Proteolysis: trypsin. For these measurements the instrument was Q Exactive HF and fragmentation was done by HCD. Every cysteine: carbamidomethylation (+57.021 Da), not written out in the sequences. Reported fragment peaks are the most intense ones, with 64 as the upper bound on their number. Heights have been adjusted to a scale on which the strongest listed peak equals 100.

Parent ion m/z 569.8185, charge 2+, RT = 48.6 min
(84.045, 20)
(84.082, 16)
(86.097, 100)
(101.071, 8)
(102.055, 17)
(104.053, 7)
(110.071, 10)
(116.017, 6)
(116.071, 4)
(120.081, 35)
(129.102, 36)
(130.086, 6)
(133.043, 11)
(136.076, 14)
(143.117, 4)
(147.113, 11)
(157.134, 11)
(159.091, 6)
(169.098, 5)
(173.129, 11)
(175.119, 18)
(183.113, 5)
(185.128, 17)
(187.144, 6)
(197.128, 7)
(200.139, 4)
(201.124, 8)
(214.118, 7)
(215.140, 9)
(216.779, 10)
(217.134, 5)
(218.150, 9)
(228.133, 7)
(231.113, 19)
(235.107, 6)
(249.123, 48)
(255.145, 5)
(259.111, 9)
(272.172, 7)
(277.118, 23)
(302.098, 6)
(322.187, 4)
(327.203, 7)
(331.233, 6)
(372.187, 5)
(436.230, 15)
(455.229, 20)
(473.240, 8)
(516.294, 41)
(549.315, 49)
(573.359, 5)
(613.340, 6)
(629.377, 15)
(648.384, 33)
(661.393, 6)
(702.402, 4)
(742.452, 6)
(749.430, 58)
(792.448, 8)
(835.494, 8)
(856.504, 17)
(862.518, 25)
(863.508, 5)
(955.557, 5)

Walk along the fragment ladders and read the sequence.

From precursor m/z 569.8185 and charge 2+, the neutral mass comes to 1137.622 Da.

y ladder, starting at 19.018 for water plus a proton, read from the C-terminus:
y1 175.119: +156.101 = R
y2 322.187: +147.068 = F
y3 436.230: +114.043 = N
y4 549.315: +113.085 = L/I
y5 648.384: +99.069 = V
y6 749.430: +101.046 = T
y7 862.518: +113.088 = L/I
Step from the last y ion to MH+: 276.11 = possibly E + F (order not shown)

What the steps support is {276.11}LTVLNFR; they leave the rest open. Mass does not tell L from I, so L stands for either.

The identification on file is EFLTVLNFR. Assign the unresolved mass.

EF accounts for the 276.11 gap (calc. 276.111).
Its calculated mass is 1137.618 Da, and the precursor gives 1137.622.

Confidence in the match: 99%
Fragment annotation:
y(1)	175.119
y(2)	322.187
y(3)	436.230
y(4)	549.315
y(5)	648.384
y(6)	749.430
y(7)	862.518
b(2)	277.118
b(2)-H2O	259.111
b(3)-H2O	372.187
b(4)-H2O	473.240
a(1)	102.055
a(2)	249.123
internal TV-CO	173.129
internal TV-H2O	183.113
internal LT-CO	187.144
internal LT-H2O	197.128
internal LN-CO	200.139
internal TV	201.124
internal LT	215.140
internal LN	228.133
internal VLN	327.203
imm(E-H2O)	84.045
imm(L/I)	86.097
imm(F)	120.081